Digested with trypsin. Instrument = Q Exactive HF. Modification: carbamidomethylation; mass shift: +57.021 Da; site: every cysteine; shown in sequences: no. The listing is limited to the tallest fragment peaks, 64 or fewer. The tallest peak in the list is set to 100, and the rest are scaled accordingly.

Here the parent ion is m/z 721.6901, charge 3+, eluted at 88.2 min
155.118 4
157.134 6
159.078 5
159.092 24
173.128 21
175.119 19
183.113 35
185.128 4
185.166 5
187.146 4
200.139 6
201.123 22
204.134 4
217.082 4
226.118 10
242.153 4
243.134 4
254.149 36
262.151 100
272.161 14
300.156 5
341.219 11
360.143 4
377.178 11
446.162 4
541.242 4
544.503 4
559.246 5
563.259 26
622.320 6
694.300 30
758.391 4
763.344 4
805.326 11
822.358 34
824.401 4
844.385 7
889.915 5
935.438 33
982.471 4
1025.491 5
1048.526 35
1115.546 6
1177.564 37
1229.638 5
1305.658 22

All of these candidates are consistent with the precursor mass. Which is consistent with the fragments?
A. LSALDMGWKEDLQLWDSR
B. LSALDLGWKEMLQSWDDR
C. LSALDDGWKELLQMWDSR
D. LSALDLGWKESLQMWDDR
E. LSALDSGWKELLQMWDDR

C, that is, LSALDDGWKELLQMWDSR.

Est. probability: 0.99
Fragment assignments: 175.119 y1; 262.151 y2; 377.178 y3; 563.259 y4; 694.300 y5; 822.358 y6; 935.438 y7; 1048.526 y8; 1177.564 y9; 1305.658 y10; 889.915 y14(2+); 1025.491 y17(2+); 201.123 b2; 272.161 b3; 1115.546 b10; 805.326 y6-NH3; 183.113 b2-H2O; 254.149 b3-H2O; 173.128 a2; 157.134 int. AL-CO; 159.078 int. SA; 185.128 int. AL; 243.134 int. EL; 300.156 int. ALD; 159.092 imm. W